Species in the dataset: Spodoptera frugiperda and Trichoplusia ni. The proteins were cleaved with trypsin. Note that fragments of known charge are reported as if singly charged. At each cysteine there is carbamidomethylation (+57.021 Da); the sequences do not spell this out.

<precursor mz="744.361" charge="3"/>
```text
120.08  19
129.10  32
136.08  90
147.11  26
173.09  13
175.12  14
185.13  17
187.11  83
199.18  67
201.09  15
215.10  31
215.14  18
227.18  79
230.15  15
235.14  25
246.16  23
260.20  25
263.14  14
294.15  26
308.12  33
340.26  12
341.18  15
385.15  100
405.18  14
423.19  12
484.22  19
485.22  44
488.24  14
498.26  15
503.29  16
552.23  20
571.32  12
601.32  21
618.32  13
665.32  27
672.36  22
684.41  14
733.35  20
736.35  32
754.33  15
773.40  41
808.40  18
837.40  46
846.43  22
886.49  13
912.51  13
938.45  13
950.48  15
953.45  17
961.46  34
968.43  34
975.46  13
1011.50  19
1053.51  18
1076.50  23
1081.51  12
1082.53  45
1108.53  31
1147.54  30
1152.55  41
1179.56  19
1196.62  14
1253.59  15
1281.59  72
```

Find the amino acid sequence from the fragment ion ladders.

The precursor is at m/z 744.361, its charge is 3+, and its neutral mass is 2230.061 Da.

y series from the C-terminal end, starting value H2O + H+ (19.018):
y1 147.11: +128.09 = K
y2 294.15: +147.04 = M(+15.99)
y3 423.19: +129.04 = E
y4 552.23: +129.04 = E
y5 665.32: +113.09 = L/I
y6 736.35: +71.03 = A
y7 837.40: +101.05 = T
y8 950.48: +113.08 = L/I
The last y ion falls 1280.59 short of MH+, which corresponds to a gap (residues unknown)

In the b series, reading runs from the N-terminus and begins at a proton (1.007):
b2 215.10: +214.09 = perhaps D + V (order unknown)
b? 808.40: +593.30 = a gap (residues unknown)
b? 968.43: +160.03 = C(+57.02)
b? 1081.51: +113.08 = L/I
b? 1152.55: +71.04 = A
b? 1281.59: +129.04 = E

That gives {214.09}{593.30}CLAELTALEEM[+15.9949]K; these steps do not settle the rest. L stands for leucine or isoleucine, which have the same mass.

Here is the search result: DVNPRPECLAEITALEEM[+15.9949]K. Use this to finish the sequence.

214.09 Da is DV, whose residues add up to 214.095.
593.30 Da is NPRPE, whose residues add up to 593.292.
Whole peptide: calculated 2230.061 Da, measured 2230.061.

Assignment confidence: almost certain, 99%
Ions assigned: y1-H2O 129.10, y1 147.11, a2 187.11, b2 215.10, y2-CH4SO 230.15, y2 294.15, y3-H2O 405.18, y3 423.19, y4-CH4SO 488.24, y4 552.23, y5-CH4SO 601.32, y5 665.32, y6-CH4SO 672.36, y6 736.35, y7-CH4SO 773.40, b7 808.40, y7 837.40, y8-CH4SO 886.49, y8 950.48, b8 968.43, b9 1081.51, b10 1152.55, a11 1253.59, b11 1281.59